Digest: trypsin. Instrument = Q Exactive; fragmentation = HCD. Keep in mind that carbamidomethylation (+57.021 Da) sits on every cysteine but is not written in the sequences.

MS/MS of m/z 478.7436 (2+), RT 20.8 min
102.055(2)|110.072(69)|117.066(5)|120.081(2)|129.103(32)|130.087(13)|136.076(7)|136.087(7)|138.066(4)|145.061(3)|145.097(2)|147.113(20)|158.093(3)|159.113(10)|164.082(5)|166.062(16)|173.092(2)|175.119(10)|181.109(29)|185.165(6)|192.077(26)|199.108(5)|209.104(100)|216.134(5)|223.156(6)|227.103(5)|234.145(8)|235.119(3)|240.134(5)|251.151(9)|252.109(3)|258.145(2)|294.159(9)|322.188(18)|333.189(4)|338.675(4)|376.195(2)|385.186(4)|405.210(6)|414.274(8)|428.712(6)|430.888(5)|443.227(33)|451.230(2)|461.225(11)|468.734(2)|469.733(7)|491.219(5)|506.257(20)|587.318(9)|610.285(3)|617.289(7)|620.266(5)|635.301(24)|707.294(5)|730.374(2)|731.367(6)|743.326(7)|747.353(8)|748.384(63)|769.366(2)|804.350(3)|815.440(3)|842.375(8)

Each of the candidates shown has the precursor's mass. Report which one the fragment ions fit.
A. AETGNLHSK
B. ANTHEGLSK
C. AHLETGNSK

C. b and y ions matched: 3 for A, 3 for B and 10 for C.

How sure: almost certain
Fragment annotation:
209.104	b2
110.072	Imm-H
748.384	y7
443.227	y8++
129.103	y1-H2O
181.109	a2
635.301	y6
506.257	y5
147.113	y1
322.188	b3
130.087	y1-NH3
251.151	internal-HL
234.145	y2
617.289	y6-H2O
223.156	internal-HL-CO
405.210	y4
216.134	y2-H2O
451.230	b4
102.055	Imm-E
730.374	y7-H2O